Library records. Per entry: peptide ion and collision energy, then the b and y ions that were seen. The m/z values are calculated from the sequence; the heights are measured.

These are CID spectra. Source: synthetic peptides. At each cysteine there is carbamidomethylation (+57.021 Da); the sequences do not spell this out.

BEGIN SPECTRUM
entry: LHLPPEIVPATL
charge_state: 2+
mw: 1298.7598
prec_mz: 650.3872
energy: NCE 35
|Ion m/z|INTENSITY|Ion|
|-----|-----|-----|
|233.1496|40|y2|
|251.1503|10|b2|
|364.2343|30|b3|
|401.2395|480|y4|
|498.7975|20|b9^2|
|500.3079|80|y5|
|534.3160|20|b10^2|
|584.8398|190|b11^2|
|593.8452|20|y11^2|
|613.3920|30|y6|
|687.3824|20|b6|
|800.4665|100|b7|
|899.5349|999|b8|
|936.5400|30|y9|
|1049.6241|10|y10|
|1067.6248|50|b10|
END SPECTRUM

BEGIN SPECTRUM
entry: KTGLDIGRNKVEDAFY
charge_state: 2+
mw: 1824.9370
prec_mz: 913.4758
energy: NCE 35
|Ion m/z|INTENSITY|Ion|
|-----|-----|-----|
|329.1496|10|y2|
|400.2554|10|b4|
|515.2824|160|b5|
|542.3171|10|b10^2|
|591.8513|30|b11^2|
|599.7962|20|y10^2|
|628.3665|30|b6|
|656.3383|110|y11^2|
|685.3879|20|b7|
|713.8860|470|b13^2|
|743.3246|10|y6|
|749.4046|230|b14^2|
|770.3937|20|y13^2|
|798.9045|50|y14^2|
|822.9388|999|b15^2|
|841.4890|30|b8|
|849.4283|160|y15^2|
|871.4196|20|y7|
|955.5320|30|b9|
|985.4625|20|y8|
|1083.6270|60|b10|
|1182.6953|90|b11|
|1198.5851|60|y10|
|1311.7379|270|b12|
|1426.7649|40|b13|
|1596.8016|10|y14|
END SPECTRUM

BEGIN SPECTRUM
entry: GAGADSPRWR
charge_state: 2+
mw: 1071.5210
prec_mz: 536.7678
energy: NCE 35
|Ion m/z|INTENSITY|Ion|
|-----|-----|-----|
|175.1190|40|y1|
|186.0873|10|b3|
|351.1957|999|y5^2|
|361.1983|40|y2|
|372.1514|20|b5|
|408.7092|20|y6^2|
|444.2278|20|y7^2|
|472.7385|60|y8^2|
|508.2570|50|y9^2|
|614.3521|20|y4|
|701.3842|40|y5|
|712.3373|40|b8|
|816.4111|10|y6|
|898.4166|50|b9|
END SPECTRUM

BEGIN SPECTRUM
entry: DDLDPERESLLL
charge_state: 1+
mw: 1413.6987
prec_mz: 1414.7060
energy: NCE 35
|Ion m/z|INTENSITY|Ion|
|-----|-----|-----|
|730.4457|70|y6|
|956.5411|999|y8|
|1071.5681|10|y9|
|1170.5273|60|b10|
|1184.6521|230|y10|
|1283.6113|30|b11|
|1299.6791|150|y11|
END SPECTRUM

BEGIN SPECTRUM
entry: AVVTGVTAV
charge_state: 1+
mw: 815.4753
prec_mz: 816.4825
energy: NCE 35
|Ion m/z|INTENSITY|Ion|
|-----|-----|-----|
|428.2504|100|b5|
|446.2609|30|y5|
|527.3188|350|b6|
|547.3086|170|y6|
|628.3665|280|b7|
|646.3770|70|y7|
|699.4036|999|b8|
END SPECTRUM

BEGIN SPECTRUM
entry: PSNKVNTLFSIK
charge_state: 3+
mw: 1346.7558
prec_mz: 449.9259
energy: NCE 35
|Ion m/z|INTENSITY|Ion|
|-----|-----|-----|
|130.6021|20|y2^2|
|147.1128|50|y1|
|185.0921|30|b2|
|260.1969|20|y2|
|263.6528|30|b5^2|
|299.1350|20|b3|
|320.6743|30|b6^2|
|347.2289|50|y3|
|354.7182|10|y6^2|
|371.1981|20|b7^2|
|427.2299|80|b4|
|494.2973|300|y4|
|525.3213|50|y9^2|
|526.2984|50|b5|
|544.7904|30|b10^2|
|582.3428|360|y10^2|
|601.3324|20|b11^2|
|607.3813|110|y5|
|625.8588|999|y11^2|
|640.3413|30|b6|
|708.4291|90|y6|
|741.3890|20|b7|
|822.4720|110|y7|
|854.4730|10|b8|
|921.5404|60|y8|
|1088.5735|10|b10|
END SPECTRUM

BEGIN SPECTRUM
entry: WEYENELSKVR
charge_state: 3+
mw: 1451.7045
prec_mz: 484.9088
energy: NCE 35
|Ion m/z|INTENSITY|Ion|
|-----|-----|-----|
|245.1608|20|y4^2|
|274.1874|10|y2|
|301.7029|30|y5^2|
|316.1292|110|b2|
|366.2242|10|y6^2|
|423.2456|70|y7^2|
|479.1925|380|b3|
|487.7669|30|y8^2|
|489.3144|30|y4|
|569.2986|999|y9^2|
|633.8199|220|y10^2|
END SPECTRUM

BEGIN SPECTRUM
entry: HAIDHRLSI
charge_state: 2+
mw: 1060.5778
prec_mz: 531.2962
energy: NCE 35
|Ion m/z|INTENSITY|Ion|
|-----|-----|-----|
|209.1033|410|b2|
|219.1339|20|y2|
|322.1874|90|b3|
|365.6908|80|b6^2|
|422.2328|90|b7^2|
|437.2143|629|b4|
|462.7667|250|y8^2|
|465.7488|160|b8^2|
|488.3191|60|y4|
|574.2732|30|b5|
|625.3780|999|y5|
|730.3743|20|b6|
|740.4050|220|y6|
|843.4584|10|b7|
|853.4890|559|y7|
|924.5261|140|y8|
|930.4904|20|b8|
END SPECTRUM

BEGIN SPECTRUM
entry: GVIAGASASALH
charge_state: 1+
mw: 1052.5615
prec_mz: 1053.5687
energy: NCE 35
|Ion m/z|INTENSITY|Ion|
|-----|-----|-----|
|340.1979|75|y3|
|398.2398|30|b5|
|427.2299|283|y4|
|469.2769|194|b6|
|498.2671|224|y5|
|556.3090|89|b7|
|585.2991|328|y6|
|627.3461|239|b8|
|656.3362|134|y7|
|713.3577|373|y8|
|714.3781|283|b9|
|784.3948|432|y9|
|785.4152|820|b10|
|897.4789|432|y10|
|898.4993|999|b11|
|996.5472|45|y11|
END SPECTRUM

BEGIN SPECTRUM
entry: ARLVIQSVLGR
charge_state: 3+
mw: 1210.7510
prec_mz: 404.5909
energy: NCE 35
|Ion m/z|INTENSITY|Ion|
|-----|-----|-----|
|171.1184|73|b3^2|
|222.6501|49|y4^2|
|232.1404|244|y2|
|266.1661|73|y5^2|
|277.1947|73|b5^2|
|330.1954|146|y6^2|
|341.2296|731|b3|
|345.2245|999|y3|
|384.7400|219|b7^2|
|386.7374|512|y7^2|
|434.2742|682|b8^2|
|440.2980|195|b4|
|444.2929|171|y4|
|490.8162|487|b9^2|
|531.3250|487|y5|
|553.3820|171|b5|
|659.3835|24|y6|
|681.4406|73|b6|
|768.4727|49|b7|
|867.5411|49|b8|
END SPECTRUM

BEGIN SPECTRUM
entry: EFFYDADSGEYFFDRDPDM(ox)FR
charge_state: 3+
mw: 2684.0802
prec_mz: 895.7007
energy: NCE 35
|Ion m/z|INTENSITY|Ion|
|-----|-----|-----|
|277.1183|20|b2|
|322.1874|10|y2|
|341.1549|10|y5^2|
|398.6683|10|y6^2|
|424.1867|40|b3|
|469.2228|30|y3|
|476.7189|40|y7^2|
|534.2324|40|y8^2|
|584.2497|20|y4|
|587.2500|10|b4|
|607.7666|70|y9^2|
|681.3025|170|y5|
|702.2770|50|b5|
|762.8325|80|y11^2|
|773.3141|90|b6|
|796.3294|50|y6|
|827.3538|70|y12^2|
|855.8645|290|y13^2|
|888.3410|20|b7|
|899.3805|20|y14^2|
|945.3863|20|b15^2|
|952.4305|20|y7|
|956.8940|589|y15^2|
|975.3730|20|b8|
|992.4125|619|y16^2|
|1002.8998|20|b16^2|
|1032.3945|20|b9|
|1049.9260|999|y17^2|
|1051.4261|240|b17^2|
|1067.4575|20|y8|
|1108.9396|20|b18^2|
|1131.4576|669|y18^2|
|1182.4573|30|b19^2|
|1204.9918|450|y19^2|
|1255.9916|30|b20^2|
|1278.5261|10|y20^2|
|1471.5688|10|b12|
END SPECTRUM

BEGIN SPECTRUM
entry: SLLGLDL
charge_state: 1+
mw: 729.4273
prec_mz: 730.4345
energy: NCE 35
|Ion m/z|INTENSITY|Ion|
|-----|-----|-----|
|247.1288|60|y2|
|314.2074|30|b3|
|360.2129|20|y3|
|371.2289|210|b4|
|417.2344|150|y4|
|484.3130|819|b5|
|530.3184|619|y5|
|599.3399|999|b6|
|643.4025|10|y6|
END SPECTRUM

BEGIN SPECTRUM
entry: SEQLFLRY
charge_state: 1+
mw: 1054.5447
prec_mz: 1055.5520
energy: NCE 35
|Ion m/z|INTENSITY|Ion|
|-----|-----|-----|
|338.1823|13|y2|
|345.1405|39|b3|
|451.2664|26|y3|
|458.2245|79|b4|
|598.3348|39|y4|
|605.2930|92|b5|
|711.4188|53|y5|
|718.3770|53|b6|
|839.4774|999|y6|
|874.4781|408|b7|
END SPECTRUM